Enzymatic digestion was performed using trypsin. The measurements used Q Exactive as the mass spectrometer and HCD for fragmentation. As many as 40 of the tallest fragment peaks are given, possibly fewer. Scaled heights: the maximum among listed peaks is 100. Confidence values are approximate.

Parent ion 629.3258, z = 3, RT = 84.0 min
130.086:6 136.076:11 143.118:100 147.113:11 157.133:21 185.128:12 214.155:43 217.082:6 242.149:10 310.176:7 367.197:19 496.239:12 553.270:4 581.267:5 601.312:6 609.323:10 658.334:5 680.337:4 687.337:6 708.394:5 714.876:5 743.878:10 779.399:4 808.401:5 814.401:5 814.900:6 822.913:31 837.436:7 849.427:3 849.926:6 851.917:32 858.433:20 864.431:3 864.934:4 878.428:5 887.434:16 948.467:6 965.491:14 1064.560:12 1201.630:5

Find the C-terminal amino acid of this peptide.
It is lysine (K).

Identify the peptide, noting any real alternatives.
* [Carbamidomethyl]-LASELNHVQEVLEGYK (85%)
* anything else (15%)

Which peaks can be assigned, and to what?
{"147.113": "y1+", "310.176": "y2+", "367.197": "y3+", "496.239": "y4+", "609.323": "y5+", "708.394": "y6+", "837.436": "y7+", "965.491": "y8+", "1064.560": "y9+", "601.312": "y10++", "658.334": "y11++", "714.876": "y12++", "779.399": "y13++", "822.913": "y14++", "858.433": "y15++", "242.149": "b2+", "130.086": "y1-NH3+", "948.467": "y8-NH3+", "814.401": "y14-NH3++", "849.427": "y15-H2O++", "849.926": "y15-NH3++", "143.118": "a1+", "214.155": "a2+", "217.082": "internal SE", "136.076": "Imm-Y", "814.900": "y14-NH3++ iso1"}

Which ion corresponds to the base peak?
For m/z 143.118, the assignment is a1+: the first residue (L), charge 1+, minus CO.

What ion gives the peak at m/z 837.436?
m/z 837.436 represents y7+, namely the last 7 residues (EVLEGYK), charge 1+.